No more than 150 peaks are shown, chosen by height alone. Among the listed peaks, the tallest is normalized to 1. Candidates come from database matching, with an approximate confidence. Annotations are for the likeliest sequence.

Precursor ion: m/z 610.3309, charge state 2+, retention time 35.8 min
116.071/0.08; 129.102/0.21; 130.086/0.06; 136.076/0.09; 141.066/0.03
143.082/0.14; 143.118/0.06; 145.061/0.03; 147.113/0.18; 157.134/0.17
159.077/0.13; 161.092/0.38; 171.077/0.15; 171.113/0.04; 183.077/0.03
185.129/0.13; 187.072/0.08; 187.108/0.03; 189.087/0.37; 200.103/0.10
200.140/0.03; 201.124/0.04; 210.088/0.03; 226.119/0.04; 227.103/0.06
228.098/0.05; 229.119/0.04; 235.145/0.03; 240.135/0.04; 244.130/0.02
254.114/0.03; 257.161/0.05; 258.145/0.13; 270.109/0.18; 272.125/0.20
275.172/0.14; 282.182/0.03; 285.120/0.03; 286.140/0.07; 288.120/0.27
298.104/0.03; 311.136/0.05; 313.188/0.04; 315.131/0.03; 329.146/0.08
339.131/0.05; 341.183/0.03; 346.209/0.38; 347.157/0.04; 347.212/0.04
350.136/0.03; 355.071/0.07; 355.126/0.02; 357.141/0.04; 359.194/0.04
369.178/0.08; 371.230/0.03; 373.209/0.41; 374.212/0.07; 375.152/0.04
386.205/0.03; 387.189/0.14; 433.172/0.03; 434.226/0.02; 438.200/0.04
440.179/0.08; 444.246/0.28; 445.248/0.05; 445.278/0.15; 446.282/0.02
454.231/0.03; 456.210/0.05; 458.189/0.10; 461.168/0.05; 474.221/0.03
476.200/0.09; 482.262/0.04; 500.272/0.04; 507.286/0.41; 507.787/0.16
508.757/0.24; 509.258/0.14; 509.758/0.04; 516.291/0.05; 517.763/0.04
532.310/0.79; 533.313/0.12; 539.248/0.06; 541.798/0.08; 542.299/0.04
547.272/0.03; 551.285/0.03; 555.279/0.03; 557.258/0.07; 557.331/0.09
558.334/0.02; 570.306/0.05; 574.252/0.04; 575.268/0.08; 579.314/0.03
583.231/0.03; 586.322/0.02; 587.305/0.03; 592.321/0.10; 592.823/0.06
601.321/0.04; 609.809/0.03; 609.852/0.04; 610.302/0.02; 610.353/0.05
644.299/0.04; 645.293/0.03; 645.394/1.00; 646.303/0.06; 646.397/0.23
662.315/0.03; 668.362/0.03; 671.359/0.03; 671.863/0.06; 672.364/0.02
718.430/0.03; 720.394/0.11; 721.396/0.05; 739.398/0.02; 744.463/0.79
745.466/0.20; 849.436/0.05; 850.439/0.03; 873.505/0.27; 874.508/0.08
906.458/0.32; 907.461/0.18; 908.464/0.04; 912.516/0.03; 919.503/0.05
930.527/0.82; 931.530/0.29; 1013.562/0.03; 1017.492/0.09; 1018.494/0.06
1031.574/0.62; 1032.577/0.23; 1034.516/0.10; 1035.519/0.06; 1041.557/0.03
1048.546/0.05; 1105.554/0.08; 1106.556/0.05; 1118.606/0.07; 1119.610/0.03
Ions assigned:
147.11	y1 +K
275.17	y2 +Q
346.21	y3 +A
445.28	y4 +V
532.31	y5 +S
645.39	y6 +I
744.46	y7 +V
873.51	y8 +E
930.53	y9 +G
1031.57	y10 +T
516.29	y10²⁺
1118.61	y11 +S
189.09	b2 +TS
347.16	b4 +TG
476.20	b5 +E
575.27	b6 +V
129.10	y1-H2O
130.09	y1-NH3
257.16	y2-H2O
258.15	y2-NH3
912.52	y9-H2O
1013.56	y10-H2O
507.29	y10-H2O²⁺
171.08	b2-H2O
272.13	b3-H2O
329.15	b4-H2O
458.19	b5-H2O
557.26	b6-H2O
161.09	a2
547.27	a6
601.32	precursor-H2O²⁺
141.07	internal TG-H2O
143.12	internal VA-CO
159.08	internal TG
171.11	internal VA
187.07	internal GE
187.11	internal SV
200.10	internal AQ
201.12	internal IS
229.12	internal EV
270.11	internal TGE-H2O
286.14	internal GEV
288.12	internal TGE
371.23	internal ISVA
375.15	internal STGE
386.21	internal SVAQ
387.19	internal TGEV
347.21	y3 M+1
446.28	y4 M+1
507.79	y10-H2O²⁺ M+1
533.31	y5 M+1
646.40	y6 M+1
745.47	y7 M+1
874.51	y8 M+1
931.53	y9 M+1
1032.58	y10 M+1
1119.61	y11 M+1
Peptide: TSTGEVISVAQK
Conf.: secure, 99%
Chemical formula: C51H90N14O20; Theoretical neutral mass: 1218.6456 Da; Precursor error: +1.4 ppm; Bonds covered: 11 of 11; Order not fixed by the main ion series: none
Apparently also in the isolation window: LAQGEYIAPEK (2+), giving b2 185.13, b3 313.19, y3 373.21, y4 444.25, y5 557.33, b6 662.32, y6 720.39, y7 849.44, y8 906.46, y9 1034.52, y10 1105.55

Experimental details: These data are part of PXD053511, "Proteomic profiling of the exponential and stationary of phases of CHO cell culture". Species: Cricetulus griseus. Sample conditions: strain: CHO-K1GS (non-antibody producing); material: cell pellet; medium: CD FortiCHO with 4 mM L-glutamine; treatment: cycloheximide before harvest; dose: 100 µg/ml for 5 min; time: 96 h (exponential phase). The sample was digested using trypsin. The instrument was Orbitrap Eclipse, and the fragmentation method was HCD.